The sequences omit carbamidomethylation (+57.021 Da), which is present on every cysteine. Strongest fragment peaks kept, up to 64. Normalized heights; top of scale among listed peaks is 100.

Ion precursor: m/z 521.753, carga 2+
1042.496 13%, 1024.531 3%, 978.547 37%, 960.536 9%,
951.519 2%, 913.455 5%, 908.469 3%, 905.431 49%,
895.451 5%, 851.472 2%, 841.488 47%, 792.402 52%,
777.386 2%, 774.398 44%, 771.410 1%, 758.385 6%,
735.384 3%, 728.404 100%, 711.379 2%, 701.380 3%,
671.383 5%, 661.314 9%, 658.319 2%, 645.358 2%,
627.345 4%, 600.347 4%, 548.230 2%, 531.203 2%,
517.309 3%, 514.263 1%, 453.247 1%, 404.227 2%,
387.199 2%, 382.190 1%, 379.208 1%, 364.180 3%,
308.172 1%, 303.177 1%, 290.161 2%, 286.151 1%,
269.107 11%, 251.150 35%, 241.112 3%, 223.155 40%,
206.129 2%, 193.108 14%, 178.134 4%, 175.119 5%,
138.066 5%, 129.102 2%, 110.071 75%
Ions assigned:
y4: 548.23
y5: 661.31
y6: 774.40
y7: 905.43
b2: 269.11
b3: 382.19
b7: 895.45
y4-NH3: 531.20
b3-H2O: 364.18
a2: 241.11
precursor: 1042.50
IRED internal: 514.26
immonium H: 110.07
Suggested sequence: HMIIREDE
Confidence: high, 99%
Modified residues: none; Explained intensity: 35%; Bonds covered: 5 of 7; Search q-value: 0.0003; Measured neutral mass: 1041.491 Da; Order taken from the database: R5-D7

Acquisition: Proteins were digested with trypsin. MS instrument: Orbitrap Exploris 480.